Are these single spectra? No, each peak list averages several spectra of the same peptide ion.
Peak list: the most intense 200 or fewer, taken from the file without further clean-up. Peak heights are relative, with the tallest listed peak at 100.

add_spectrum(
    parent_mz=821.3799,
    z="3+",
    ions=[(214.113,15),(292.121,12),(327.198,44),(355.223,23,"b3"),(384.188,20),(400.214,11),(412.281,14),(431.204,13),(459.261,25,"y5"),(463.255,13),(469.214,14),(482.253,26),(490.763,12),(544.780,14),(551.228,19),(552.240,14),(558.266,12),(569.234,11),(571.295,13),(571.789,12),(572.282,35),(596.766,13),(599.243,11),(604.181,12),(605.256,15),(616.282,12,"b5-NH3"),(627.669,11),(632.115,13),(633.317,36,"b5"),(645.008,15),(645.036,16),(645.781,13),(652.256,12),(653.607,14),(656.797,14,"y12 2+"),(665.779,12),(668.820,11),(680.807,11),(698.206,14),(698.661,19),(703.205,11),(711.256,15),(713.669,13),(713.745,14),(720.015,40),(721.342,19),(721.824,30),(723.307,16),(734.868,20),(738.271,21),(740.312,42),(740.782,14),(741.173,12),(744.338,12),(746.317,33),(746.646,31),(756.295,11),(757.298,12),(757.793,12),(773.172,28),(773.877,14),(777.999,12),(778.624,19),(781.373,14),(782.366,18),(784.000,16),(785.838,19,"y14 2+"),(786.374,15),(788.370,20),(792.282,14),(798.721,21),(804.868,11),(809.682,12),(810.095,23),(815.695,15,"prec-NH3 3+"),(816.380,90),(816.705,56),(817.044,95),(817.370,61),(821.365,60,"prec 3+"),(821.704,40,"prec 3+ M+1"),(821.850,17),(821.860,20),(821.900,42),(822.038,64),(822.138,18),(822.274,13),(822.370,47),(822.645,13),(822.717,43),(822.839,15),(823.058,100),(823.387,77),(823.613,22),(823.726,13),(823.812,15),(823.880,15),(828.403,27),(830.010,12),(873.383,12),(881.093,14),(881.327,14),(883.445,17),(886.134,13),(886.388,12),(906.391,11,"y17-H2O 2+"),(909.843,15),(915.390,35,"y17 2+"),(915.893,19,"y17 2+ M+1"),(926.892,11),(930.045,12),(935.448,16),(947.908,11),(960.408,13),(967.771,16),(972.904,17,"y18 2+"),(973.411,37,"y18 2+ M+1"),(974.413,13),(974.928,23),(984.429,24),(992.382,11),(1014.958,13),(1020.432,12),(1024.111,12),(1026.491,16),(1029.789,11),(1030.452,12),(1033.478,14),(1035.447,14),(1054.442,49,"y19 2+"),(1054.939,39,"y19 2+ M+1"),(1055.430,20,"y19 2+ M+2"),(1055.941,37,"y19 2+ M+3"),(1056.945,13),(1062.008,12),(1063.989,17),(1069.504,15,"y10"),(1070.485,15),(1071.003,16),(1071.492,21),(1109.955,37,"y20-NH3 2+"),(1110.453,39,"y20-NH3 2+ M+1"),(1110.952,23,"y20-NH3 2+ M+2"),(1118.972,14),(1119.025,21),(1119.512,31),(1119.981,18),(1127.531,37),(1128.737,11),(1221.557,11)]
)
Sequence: LLQYDSTAEENEIC(cam)EAHGVGAR (prob. 0.90)
Elemental formula: C102H160N30O39S; Monoisotopic mass: 2461.1180 Da; Matched intensity: 19%; Cleavages seen: 7 of 21

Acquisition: The sample derives from Zea mays. Fragmentation method: CID.